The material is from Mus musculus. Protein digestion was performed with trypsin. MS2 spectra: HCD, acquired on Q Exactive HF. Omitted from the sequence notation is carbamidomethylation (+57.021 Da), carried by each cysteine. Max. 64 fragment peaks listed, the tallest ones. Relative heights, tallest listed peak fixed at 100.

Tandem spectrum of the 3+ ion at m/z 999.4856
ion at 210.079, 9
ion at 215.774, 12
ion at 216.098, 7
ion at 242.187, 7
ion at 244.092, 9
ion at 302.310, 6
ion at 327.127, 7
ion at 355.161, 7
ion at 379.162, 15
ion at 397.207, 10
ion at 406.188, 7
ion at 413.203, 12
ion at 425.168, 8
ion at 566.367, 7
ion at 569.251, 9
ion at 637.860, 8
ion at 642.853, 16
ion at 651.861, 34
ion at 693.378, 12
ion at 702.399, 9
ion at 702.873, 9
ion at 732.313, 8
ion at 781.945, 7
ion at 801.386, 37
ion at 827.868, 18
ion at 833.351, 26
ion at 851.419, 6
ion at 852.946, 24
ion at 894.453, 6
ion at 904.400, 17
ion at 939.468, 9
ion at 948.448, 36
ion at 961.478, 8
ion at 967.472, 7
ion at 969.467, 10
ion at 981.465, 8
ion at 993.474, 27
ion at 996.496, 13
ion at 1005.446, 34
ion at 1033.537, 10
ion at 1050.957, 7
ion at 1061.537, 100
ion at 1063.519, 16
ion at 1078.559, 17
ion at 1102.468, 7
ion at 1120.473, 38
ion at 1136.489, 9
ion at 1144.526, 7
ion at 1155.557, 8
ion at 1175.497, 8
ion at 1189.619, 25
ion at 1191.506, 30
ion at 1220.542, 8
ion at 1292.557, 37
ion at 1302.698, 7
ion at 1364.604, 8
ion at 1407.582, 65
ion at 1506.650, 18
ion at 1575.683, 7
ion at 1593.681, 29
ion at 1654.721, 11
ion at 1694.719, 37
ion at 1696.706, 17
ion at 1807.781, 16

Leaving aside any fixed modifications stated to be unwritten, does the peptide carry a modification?
No reportable modification.

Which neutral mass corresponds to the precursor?
Neutral mass = 3 × (m/z − 1.00728) = 2995.435 Da.

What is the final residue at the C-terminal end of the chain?
Arginine (R).

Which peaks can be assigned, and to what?
406.188 y3 | 569.251 y4 | 732.313 y5 | 833.351 y6 | 904.400 y7 | 1005.446 y8 | 1120.473 y9 | 1191.506 y10 | 1292.557 y11 | 1407.582 y12 | 1506.650 y13 | 1593.681 y14 | 1694.719 y15 | 801.386 b7 | 948.448 b8 | 1061.537 b9 | 1189.619 b10 | 1302.698 b11 | 651.861 b11^2+ | 852.946 b15^2+ | 996.496 b18^2+ | 1102.468 y9-18 | 1575.683 y14-18 | 642.853 b11-18^2+ | 693.378 b12-18^2+ | 894.453 b16-18^2+ | 1033.537 a9 | 993.474 parent-18^3+ | 242.187 int. LK

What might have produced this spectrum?
DTSRNQVFLKITSVDTADTATYYCAR
Posterior probability: 99%

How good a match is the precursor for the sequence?
Computed m/z 999.4855, giving +0.1 ppm error.